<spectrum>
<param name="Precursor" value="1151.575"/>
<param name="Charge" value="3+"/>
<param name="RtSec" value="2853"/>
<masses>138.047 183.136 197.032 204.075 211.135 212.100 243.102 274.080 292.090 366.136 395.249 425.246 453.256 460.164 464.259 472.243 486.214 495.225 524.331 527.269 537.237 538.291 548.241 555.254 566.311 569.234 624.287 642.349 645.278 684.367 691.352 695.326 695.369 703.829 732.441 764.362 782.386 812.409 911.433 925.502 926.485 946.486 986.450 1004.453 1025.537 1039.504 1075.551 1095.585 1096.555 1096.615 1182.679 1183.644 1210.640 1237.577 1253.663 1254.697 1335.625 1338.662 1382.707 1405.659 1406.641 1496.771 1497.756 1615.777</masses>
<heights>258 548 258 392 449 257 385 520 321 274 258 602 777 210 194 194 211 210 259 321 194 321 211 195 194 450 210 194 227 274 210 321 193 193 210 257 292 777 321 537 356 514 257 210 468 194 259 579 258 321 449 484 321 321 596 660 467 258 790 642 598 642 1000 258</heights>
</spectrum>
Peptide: APHFLESFQNYAPLLEVNEASGLLQC[+57.0215]VHLR (90%)
Theoretical neutral mass: 3451.7347 Da; Intensity explained: 26%; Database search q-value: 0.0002; Organism: Helicobacter pylori; Neutral mass: 3451.703 Da
Identified fragments: 524.331 y4, 684.367 y5, 812.409 y6, 925.502 y7, 1253.663 y11, 1382.707 y12, 1496.771 y13, 566.311 b5, 782.386 b7, 1405.659 b12, 1615.777 b14, 764.362 b7-H2O, 911.433 b8-H2O, 1039.504 b9-H2O

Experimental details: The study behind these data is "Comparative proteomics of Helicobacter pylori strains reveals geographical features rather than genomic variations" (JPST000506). Conditions of this sample: organism: Helicobacter pylori. The digestion used trypsin.